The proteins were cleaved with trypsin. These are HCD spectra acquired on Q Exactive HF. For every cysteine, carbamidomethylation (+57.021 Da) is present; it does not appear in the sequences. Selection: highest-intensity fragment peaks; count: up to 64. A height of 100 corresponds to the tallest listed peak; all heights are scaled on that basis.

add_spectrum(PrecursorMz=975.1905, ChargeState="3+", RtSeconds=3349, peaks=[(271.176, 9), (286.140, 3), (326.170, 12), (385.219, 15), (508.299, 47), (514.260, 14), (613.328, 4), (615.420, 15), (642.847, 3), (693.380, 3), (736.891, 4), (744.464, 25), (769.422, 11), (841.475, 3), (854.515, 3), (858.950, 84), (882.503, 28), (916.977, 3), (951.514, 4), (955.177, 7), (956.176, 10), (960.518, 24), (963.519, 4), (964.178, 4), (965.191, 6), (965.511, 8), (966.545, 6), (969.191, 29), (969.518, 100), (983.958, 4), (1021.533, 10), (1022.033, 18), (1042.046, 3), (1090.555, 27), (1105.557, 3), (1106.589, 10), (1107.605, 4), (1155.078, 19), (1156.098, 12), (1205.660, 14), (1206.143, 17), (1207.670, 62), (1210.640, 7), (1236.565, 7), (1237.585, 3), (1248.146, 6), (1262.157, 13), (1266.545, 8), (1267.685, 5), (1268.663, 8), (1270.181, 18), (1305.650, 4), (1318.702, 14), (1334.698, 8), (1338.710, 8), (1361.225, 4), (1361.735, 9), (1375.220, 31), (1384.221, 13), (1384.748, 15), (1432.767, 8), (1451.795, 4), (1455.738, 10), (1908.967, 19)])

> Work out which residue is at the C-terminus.
Arginine (R)

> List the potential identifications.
{"RVEEVVGIPIDMISTGPDRDETILLR": 0.99}

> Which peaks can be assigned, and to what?
271.176 y2-NH3, 326.170 PID internal, 385.219 b3, 508.299 y8^2, 514.260 b4, 613.328 b5, 615.420 y5, 642.847 y11^2, 693.380 y12^2, 736.891 y13^2, 744.464 y6, 769.422 b7, 841.475 y7-H2O, 854.515 a8, 858.950 y15^2, 882.503 b8, 969.191 precursor-H2O^3, 969.518 precursor-NH3^3, 1021.533 y18^2, 1022.033 y18^2 13C, 1090.555 b20^2, 1106.589 y20^2, 1155.078 b21^2, 1205.660 y22^2, 1207.670 b11, 1210.640 y10-NH3, 1262.157 b23^2, 1267.685 y11-NH3, 1270.181 y23^2, 1318.702 b24^2, 1334.698 y24^2, 1338.710 b12, 1375.220 b25^2, 1384.221 y25^2, 1451.795 b13, 1455.738 y13-NH3, 1908.967 b18

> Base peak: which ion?
What appears at m/z 969.518 is precursor-NH3^3, namely the whole peptide after loss of ammonia.

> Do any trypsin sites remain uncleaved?
The enzyme failed to cut after R1 and R19, giving a count of 2.